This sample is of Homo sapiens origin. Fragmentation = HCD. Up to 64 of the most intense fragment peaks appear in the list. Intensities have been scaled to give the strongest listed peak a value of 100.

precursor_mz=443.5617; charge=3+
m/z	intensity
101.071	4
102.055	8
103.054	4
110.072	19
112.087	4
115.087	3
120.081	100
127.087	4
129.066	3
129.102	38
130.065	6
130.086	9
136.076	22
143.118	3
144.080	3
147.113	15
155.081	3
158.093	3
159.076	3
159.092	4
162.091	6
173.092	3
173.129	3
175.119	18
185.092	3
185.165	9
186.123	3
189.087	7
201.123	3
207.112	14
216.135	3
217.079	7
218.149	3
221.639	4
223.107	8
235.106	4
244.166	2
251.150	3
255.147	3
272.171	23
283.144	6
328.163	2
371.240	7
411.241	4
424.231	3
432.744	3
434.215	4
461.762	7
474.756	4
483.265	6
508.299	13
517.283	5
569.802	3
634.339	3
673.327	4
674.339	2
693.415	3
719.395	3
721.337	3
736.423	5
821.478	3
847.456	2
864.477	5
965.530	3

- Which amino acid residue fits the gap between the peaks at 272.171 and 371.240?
  Gap of 99.069 observed, consistent with residue mass 99.068 for valine (V).

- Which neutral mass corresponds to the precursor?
  From (m/z − 1.00728) × 3 we get 1327.663 Da.

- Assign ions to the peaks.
  imm F = 120.081, y2 = 272.171, imm H = 110.072, y1 = 175.119, a2 = 207.112, y4 = 508.299, imm E = 102.055, y3 = 371.240, y9^2+ = 483.265, y8 = 864.477, imm R-NH3 = 112.087, b2 = 235.106, y9-NH3^2+ = 474.756, y3^2+ = 186.123, y9 = 965.530, y8^2+ = 432.744, y2-NH3 = 255.147, y8-NH3^2+ = 424.231, y6 = 693.415, y1-NH3 = 158.093, int(TG) = 159.076, y8-NH3 = 847.456

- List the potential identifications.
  {"FSETGNGKHVPR": 0.99}

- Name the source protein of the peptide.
  Tubulin alpha-8 chain (TUBA8, Q9NY65), residues 53 to 64.